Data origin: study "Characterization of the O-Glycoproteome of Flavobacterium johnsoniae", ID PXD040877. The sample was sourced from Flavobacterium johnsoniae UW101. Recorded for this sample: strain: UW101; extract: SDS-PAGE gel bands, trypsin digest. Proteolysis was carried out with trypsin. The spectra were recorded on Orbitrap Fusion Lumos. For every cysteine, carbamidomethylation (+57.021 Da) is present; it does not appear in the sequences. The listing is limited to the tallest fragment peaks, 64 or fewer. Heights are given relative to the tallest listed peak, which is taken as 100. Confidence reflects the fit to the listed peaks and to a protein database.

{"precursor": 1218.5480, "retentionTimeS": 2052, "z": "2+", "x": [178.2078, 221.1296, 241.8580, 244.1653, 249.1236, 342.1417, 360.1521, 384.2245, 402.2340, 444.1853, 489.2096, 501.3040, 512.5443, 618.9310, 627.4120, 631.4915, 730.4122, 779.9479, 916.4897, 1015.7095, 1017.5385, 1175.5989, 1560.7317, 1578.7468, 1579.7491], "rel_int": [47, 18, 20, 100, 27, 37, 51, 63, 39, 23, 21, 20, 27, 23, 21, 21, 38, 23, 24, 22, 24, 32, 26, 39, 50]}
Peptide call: SGNTFTSYSSDNGTTWTQVGTPK [90%]
Elemental formula: C104H154N28O40
Precursor error: -2.6 ppm
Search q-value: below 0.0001
Species: Flavobacterium johnsoniae
Observed mass: 2435.081 Da
Residues whose order the peaks leave open: S1-T4, F5-Y8, S9-N12, G13-T14, T17-Q18, G20-T21, P22-K23
Peak assignments: 221.1296 is internal-TF-CO | 244.1653 is y2 | 249.1236 is internal-TF | 342.1417 is b4-H2O | 360.1521 is b4 | 384.2245 is y4-H2O | 402.2340 is y4 | 489.2096 is b5-H2O | 501.3040 is y5 | 730.4122 is y7 | 916.4897 is y8 | 1017.5385 is y9 | 1175.5989 is y11 | 1560.7317 is y15-H2O | 1578.7468 is y15 | 1579.7491 is y15 isotope